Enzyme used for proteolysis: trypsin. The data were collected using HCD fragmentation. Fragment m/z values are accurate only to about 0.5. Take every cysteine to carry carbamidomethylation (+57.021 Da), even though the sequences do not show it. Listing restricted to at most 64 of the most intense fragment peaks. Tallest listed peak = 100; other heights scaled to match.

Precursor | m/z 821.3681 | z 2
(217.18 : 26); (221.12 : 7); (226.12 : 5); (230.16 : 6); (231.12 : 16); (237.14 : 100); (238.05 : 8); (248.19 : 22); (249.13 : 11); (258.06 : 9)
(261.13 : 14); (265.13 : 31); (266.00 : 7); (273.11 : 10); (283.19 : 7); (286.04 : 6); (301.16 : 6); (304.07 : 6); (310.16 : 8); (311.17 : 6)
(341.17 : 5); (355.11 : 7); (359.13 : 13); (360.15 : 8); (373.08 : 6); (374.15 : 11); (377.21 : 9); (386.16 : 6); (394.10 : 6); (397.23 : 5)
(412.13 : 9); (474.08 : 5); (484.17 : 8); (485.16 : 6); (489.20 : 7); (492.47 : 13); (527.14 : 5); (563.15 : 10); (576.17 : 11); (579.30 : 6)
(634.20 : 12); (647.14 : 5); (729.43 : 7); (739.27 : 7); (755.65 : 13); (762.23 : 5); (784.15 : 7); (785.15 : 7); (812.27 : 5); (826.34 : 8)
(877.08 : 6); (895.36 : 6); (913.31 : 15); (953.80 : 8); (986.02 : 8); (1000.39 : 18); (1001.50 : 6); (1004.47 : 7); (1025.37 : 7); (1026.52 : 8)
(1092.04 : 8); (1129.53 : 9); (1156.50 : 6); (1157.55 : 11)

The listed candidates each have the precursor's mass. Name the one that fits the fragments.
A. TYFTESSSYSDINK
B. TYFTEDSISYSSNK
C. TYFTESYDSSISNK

A.

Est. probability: 99%
Ions assigned: 237.14 a2, 261.13 y2, 265.13 b2, 374.15 y3, 394.10 b3-H2O, 412.13 b3, 489.20 y4, 576.17 y5, 739.27 y6, 812.27 precursor-H2O^2, 826.34 y7, 895.36 y8-H2O, 913.31 y8, 1000.39 y9, 1001.50 y9 iso1, 1129.53 y10